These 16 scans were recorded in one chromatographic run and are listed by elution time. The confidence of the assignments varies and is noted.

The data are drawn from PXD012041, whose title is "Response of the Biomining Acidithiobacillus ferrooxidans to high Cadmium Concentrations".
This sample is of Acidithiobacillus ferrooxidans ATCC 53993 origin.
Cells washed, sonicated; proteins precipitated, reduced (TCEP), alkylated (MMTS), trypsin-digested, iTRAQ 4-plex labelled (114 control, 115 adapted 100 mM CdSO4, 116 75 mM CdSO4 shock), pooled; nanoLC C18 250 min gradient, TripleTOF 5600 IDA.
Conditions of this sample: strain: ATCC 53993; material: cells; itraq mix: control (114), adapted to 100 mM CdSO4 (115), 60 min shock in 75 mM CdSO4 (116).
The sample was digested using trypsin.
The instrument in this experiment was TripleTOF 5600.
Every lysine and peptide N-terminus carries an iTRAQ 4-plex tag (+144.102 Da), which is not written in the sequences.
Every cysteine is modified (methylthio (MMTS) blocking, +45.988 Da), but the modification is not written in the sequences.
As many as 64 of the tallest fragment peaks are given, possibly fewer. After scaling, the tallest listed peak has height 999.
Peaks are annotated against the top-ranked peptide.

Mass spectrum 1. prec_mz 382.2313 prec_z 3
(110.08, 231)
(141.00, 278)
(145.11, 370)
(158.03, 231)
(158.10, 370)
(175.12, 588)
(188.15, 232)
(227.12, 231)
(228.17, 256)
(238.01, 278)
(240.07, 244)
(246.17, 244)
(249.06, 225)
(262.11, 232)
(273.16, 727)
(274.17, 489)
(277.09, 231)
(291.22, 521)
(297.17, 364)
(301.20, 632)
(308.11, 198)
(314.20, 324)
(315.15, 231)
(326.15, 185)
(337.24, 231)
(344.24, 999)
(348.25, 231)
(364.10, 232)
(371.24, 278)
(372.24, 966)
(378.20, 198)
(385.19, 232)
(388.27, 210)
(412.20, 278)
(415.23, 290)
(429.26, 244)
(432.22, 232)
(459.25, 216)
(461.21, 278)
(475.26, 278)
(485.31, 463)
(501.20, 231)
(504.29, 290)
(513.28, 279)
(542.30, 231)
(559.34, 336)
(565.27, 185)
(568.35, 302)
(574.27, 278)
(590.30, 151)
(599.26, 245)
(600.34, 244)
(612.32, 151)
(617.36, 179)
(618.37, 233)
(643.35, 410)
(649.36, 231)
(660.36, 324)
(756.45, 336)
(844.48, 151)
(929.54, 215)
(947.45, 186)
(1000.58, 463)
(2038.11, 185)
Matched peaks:
175.12	y1+
559.34	y4+
929.54	y8+
273.16	b2+
372.24	b3+
485.31	b4+
542.30	y4-NH3+
643.35	y5-NH3+
756.45	y6-NH3+
568.35	b5-H2O+
344.24	a3+
145.11	tag ion
Interpretation: AGVLTEVRR - 0.85

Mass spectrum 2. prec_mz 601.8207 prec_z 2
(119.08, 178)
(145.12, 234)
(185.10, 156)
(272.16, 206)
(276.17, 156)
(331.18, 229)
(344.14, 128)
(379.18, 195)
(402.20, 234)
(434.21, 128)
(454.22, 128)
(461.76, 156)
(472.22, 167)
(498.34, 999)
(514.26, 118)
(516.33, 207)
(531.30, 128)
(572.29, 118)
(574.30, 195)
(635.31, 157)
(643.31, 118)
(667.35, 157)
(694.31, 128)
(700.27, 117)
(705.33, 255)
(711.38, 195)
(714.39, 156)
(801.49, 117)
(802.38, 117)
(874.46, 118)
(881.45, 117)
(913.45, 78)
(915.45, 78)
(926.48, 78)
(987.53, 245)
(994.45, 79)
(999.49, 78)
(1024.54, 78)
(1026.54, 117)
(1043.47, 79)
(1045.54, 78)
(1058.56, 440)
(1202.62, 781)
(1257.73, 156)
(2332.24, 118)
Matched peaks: no ion series assigned
Interpretation: no peptide assigned

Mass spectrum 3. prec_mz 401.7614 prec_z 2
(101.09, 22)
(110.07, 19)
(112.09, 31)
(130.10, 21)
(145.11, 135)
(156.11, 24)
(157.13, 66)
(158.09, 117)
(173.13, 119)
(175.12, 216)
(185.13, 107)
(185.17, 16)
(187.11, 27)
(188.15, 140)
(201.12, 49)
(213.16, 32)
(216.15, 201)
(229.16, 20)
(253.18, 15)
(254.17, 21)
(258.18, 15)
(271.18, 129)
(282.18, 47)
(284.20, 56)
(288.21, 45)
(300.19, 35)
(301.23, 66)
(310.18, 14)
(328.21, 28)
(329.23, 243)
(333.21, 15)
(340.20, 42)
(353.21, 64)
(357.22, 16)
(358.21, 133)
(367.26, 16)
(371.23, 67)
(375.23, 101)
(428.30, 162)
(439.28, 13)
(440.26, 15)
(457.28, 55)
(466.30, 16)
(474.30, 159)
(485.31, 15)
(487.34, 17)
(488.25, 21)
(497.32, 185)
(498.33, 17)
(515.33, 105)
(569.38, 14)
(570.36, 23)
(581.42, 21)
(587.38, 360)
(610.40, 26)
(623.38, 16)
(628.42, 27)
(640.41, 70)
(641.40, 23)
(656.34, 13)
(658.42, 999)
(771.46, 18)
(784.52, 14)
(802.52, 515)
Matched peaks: no ion series assigned
Interpretation: unidentified

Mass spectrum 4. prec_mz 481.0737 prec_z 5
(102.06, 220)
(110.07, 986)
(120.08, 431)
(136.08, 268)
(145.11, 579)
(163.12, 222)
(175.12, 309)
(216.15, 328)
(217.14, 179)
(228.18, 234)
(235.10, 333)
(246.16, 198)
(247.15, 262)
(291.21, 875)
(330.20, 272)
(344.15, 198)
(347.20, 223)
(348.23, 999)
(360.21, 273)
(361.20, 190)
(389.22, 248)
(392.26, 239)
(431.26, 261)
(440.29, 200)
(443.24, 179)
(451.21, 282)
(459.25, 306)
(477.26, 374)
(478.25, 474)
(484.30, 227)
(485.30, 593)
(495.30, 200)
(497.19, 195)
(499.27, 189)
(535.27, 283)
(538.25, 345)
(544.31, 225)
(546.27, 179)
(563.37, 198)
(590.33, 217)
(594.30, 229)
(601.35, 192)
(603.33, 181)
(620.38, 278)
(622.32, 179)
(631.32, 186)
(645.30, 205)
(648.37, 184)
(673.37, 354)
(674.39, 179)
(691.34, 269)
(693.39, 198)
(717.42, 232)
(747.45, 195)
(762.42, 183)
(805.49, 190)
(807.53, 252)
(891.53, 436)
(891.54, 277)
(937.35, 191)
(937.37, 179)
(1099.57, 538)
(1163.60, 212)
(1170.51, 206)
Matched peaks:
291.21	y1+
348.23	y2+
674.39	y5+
693.39	y12++
216.15	b1+
747.45	b5+
1099.57	y9-NH3+
330.20	b4-NH3++
145.11	tag ion
Interpretation: AGMKAAPTIVGDDVIQPTGK - 0.50

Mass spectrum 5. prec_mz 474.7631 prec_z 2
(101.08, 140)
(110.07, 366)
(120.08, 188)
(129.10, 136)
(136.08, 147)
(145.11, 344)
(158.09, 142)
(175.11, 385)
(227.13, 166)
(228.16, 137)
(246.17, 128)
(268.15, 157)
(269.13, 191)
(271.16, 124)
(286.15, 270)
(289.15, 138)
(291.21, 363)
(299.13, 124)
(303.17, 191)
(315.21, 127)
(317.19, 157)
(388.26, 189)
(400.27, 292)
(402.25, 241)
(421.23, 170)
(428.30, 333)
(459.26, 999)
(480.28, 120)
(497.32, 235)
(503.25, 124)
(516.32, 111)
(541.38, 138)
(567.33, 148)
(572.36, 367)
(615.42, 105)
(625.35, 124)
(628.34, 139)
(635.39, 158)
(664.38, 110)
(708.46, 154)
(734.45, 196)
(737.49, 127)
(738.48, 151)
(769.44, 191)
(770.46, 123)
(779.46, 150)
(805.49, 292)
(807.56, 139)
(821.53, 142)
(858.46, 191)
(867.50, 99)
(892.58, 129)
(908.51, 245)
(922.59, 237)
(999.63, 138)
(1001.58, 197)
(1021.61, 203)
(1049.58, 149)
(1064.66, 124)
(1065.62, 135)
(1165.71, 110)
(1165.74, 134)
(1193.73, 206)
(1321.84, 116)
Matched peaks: no ion series assigned
Interpretation: no peptide assigned

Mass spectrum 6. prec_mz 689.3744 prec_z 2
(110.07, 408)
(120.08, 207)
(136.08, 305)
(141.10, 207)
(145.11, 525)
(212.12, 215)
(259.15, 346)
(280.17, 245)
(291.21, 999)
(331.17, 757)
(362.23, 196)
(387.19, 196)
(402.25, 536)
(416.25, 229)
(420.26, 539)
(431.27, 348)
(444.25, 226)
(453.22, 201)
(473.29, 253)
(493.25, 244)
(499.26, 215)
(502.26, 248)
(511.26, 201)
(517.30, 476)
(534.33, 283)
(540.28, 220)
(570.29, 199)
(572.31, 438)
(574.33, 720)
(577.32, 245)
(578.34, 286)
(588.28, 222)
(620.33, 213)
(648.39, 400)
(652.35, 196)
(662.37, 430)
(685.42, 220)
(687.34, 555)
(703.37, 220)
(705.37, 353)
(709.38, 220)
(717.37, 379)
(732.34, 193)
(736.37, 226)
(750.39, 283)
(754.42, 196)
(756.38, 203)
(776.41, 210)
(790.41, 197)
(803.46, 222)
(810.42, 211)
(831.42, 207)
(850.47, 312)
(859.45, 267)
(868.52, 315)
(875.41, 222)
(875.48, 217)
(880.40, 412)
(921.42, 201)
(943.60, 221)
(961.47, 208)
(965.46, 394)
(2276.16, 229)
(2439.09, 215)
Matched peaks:
703.37	y6+
416.25	b3+
517.30	b4+
574.33	b5+
776.41	b7+
145.11	tag ion
Interpretation: ALSTGTTGEQLR - 0.45

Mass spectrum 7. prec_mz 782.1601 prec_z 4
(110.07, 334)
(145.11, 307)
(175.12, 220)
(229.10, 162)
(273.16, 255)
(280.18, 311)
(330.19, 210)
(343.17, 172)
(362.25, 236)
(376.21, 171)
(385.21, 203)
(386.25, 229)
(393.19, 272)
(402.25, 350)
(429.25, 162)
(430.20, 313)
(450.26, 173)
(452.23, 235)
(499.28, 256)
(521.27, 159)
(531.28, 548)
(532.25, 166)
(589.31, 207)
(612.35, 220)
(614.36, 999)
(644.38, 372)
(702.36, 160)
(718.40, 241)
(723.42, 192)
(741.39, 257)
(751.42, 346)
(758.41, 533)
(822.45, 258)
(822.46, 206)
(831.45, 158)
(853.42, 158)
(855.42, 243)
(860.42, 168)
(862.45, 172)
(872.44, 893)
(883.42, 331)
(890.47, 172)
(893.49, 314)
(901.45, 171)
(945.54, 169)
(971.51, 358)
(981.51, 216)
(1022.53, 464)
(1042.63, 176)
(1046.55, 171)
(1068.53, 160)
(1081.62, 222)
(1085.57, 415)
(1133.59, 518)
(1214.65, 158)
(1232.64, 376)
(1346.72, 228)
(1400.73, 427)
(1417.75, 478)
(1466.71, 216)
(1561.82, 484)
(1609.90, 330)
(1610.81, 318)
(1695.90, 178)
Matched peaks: no ion series assigned
Interpretation: none found

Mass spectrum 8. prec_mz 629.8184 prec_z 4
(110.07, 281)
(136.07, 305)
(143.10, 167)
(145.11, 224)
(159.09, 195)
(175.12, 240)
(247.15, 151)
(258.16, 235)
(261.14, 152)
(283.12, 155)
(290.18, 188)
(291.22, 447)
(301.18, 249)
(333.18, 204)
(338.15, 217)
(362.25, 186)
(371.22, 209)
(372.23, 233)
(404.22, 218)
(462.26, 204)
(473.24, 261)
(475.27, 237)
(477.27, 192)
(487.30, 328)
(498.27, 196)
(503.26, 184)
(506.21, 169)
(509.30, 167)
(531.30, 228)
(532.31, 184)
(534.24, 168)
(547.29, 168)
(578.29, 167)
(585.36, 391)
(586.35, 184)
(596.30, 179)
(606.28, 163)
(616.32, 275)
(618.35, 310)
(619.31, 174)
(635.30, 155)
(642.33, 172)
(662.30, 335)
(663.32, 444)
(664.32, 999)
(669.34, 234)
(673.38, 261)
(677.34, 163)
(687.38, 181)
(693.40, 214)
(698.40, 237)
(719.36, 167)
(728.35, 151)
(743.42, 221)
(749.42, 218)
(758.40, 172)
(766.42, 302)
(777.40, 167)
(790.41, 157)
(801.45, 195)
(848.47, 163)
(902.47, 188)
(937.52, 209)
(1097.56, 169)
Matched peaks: no ion series assigned
Interpretation: no confident match

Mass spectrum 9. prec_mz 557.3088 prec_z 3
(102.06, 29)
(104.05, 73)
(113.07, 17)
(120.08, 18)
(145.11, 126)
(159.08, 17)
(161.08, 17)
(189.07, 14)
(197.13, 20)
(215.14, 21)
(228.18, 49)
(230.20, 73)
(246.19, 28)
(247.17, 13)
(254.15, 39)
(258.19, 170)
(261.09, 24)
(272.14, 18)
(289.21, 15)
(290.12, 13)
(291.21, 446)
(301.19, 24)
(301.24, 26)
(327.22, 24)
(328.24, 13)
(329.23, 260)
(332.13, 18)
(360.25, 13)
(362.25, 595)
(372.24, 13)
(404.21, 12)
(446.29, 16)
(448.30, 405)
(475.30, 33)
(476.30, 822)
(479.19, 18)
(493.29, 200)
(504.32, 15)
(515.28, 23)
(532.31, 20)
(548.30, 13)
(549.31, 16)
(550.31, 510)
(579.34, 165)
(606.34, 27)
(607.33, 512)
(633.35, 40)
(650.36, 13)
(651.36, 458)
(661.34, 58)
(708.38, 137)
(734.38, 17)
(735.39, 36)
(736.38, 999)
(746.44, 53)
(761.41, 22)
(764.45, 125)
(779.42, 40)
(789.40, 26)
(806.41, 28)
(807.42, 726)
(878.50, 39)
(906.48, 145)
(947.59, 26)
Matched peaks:
291.21	y1+
362.25	y2+
493.29	y3+
550.31	y4+
651.36	y5+
764.45	y6+
258.19	b1+
329.23	b2+
476.30	b3+
607.33	b4+
736.38	b5+
807.42	b6+
906.48	b7+
633.35	y5-H2O+
746.44	y6-H2O+
789.40	b6-H2O+
230.20	a1+
301.24	a2+
448.30	a3+
579.34	a4+
708.38	a5+
779.42	a6+
159.08	internal TG
161.08	internal GM-CO
189.07	internal GM
197.13	internal LT-H2O
215.14	internal LT
261.09	internal ME
290.12	internal TGM
332.13	internal MEA
479.19	internal AFME
102.06	imm. E
104.05	imm. M
145.11	tag ion
Interpretation: LAFMEAVLTGMAK - 0.99

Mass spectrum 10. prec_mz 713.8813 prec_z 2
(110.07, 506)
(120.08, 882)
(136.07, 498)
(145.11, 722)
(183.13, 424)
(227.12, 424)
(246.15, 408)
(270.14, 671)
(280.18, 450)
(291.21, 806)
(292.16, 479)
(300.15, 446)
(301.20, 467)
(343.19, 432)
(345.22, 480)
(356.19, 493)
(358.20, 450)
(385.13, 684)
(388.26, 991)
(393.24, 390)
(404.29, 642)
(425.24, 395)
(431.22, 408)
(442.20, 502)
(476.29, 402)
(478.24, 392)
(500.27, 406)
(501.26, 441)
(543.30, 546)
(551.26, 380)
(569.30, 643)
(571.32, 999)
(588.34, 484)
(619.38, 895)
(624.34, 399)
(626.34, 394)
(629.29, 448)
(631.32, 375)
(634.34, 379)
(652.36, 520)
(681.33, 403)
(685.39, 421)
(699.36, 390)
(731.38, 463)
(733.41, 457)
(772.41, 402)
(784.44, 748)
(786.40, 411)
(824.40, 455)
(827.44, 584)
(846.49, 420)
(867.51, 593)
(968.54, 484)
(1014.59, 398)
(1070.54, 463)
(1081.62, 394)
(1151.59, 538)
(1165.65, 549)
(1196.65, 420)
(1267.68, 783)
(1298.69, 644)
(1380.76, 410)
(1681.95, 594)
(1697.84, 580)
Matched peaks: no ion series assigned
Interpretation: no confident match

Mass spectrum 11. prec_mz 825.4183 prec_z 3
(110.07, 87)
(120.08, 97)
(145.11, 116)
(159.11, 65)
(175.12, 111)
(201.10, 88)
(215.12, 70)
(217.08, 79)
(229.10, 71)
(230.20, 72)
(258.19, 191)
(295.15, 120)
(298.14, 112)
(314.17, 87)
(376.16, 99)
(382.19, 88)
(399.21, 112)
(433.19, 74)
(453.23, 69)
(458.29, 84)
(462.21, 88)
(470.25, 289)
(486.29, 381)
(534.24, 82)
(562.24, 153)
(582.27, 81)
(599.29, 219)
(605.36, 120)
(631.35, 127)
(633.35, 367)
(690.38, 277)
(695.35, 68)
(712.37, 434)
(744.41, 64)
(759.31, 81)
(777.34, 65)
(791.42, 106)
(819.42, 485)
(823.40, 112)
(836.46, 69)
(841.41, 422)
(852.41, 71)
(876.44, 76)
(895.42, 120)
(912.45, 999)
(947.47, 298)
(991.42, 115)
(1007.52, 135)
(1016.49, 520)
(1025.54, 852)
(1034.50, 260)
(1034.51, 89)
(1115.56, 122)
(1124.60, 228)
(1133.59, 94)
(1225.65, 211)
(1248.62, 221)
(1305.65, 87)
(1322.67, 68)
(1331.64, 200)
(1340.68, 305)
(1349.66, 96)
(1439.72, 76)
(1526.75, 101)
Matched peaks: no ion series assigned
Interpretation: no peptide assigned

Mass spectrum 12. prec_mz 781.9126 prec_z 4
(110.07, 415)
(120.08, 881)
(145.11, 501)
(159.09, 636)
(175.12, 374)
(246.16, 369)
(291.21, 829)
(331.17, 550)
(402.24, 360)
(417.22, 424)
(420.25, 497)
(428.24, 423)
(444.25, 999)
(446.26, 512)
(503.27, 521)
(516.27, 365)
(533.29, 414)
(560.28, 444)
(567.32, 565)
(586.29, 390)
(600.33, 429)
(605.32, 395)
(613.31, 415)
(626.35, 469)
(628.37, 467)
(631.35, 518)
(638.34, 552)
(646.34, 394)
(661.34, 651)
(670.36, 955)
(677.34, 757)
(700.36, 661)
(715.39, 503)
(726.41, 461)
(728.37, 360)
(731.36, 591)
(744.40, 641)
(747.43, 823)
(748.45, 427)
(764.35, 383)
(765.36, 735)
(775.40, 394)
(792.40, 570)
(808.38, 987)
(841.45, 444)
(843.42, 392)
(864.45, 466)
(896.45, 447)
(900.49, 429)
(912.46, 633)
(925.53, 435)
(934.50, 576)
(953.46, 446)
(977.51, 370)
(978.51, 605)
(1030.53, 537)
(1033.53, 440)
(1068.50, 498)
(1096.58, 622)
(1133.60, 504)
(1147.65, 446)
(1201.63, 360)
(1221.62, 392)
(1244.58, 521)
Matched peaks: no ion series assigned
Interpretation: no peptide assigned

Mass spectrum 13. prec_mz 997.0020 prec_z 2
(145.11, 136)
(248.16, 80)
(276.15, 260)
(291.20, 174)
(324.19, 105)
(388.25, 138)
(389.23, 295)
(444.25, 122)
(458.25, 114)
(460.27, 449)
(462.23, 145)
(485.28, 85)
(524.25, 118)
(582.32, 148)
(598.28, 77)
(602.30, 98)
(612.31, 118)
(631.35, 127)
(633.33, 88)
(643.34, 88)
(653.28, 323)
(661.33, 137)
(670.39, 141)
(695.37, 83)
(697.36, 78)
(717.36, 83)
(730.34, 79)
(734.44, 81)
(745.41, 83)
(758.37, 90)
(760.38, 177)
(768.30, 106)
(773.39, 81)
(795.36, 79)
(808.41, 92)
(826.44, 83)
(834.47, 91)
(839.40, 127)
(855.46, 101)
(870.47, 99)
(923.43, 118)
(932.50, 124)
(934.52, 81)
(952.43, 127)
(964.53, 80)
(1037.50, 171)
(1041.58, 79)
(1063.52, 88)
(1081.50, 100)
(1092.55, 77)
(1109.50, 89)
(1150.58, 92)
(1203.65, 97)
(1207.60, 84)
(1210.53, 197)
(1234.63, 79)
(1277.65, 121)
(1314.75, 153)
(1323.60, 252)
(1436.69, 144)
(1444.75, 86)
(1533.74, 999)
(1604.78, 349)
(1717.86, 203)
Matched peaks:
524.25	y4+
653.28	y5+
768.30	y6+
952.43	y8+
1210.53	y10+
1323.60	y11+
1436.69	y12+
1533.74	y13+
1604.78	y14+
1717.86	y15+
276.15	b1+
389.23	b2+
460.27	b3+
1041.58	b8+
758.37	y13-H2O++
248.16	a1+
Interpretation: MIAPILEEIADEYADR - 0.99

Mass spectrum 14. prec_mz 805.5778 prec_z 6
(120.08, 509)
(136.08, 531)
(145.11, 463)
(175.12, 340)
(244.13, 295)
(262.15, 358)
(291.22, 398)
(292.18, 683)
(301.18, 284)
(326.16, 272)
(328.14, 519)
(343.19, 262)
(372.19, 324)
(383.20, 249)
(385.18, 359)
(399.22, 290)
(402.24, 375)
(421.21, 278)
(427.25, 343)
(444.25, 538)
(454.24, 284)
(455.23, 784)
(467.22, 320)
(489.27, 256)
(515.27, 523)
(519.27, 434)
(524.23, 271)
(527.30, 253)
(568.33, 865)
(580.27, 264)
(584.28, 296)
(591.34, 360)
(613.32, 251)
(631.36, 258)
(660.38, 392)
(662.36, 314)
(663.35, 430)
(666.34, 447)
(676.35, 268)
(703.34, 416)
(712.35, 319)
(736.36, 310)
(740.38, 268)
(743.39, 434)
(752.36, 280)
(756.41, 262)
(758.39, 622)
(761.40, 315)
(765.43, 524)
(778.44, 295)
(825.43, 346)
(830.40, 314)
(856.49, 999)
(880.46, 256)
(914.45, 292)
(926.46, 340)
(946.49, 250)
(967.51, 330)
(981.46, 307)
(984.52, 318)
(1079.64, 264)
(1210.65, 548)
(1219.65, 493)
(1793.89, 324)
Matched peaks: no ion series assigned
Interpretation: no peptide assigned

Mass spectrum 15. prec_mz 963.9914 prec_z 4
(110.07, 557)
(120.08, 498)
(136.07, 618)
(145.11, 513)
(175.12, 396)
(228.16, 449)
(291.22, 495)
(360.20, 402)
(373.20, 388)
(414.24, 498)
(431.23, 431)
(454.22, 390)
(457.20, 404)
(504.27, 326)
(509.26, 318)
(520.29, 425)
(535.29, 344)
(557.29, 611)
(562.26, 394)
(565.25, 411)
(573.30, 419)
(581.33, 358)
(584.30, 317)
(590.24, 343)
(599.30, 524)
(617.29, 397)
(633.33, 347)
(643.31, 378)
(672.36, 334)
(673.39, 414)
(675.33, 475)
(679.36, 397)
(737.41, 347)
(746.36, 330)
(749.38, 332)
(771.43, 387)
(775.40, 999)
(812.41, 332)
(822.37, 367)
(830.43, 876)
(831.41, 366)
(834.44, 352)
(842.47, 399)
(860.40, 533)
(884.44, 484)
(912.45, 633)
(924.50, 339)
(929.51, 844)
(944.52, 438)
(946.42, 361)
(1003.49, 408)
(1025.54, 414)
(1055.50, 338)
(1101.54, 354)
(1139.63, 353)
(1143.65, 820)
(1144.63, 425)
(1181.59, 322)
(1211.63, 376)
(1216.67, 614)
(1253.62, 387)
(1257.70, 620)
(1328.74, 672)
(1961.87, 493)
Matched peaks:
175.12	y1+
360.20	y4+
431.23	y5+
842.47	y10+
929.51	y11+
1216.67	y14+
775.40	b6+
912.45	b7+
1025.54	b8+
1961.87	b18+
504.27	b8-H2O++
822.37	b14-H2O++
110.07	imm. H
120.08	imm. F
Interpretation: VEVSTDHLLDTCGTGGDALSTFNISTVSAVVAAAGGAR - 0.90

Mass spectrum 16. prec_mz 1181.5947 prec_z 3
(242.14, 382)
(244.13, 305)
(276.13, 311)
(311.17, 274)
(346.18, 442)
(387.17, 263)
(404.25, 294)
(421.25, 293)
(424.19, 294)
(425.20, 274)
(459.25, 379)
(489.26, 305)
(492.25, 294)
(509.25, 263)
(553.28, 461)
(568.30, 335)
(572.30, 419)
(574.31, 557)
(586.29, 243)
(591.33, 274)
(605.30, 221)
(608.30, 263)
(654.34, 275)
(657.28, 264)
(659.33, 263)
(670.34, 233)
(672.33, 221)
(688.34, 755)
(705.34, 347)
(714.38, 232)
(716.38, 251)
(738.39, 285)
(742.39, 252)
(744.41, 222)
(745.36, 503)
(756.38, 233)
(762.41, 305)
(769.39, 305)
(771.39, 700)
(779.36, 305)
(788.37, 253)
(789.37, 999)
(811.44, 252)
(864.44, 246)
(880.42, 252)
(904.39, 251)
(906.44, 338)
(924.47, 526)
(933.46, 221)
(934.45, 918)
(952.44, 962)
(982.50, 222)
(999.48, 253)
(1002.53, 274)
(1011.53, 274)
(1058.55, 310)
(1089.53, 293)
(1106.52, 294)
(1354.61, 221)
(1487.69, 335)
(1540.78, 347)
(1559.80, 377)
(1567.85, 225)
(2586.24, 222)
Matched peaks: no ion series assigned
Interpretation: no peptide assigned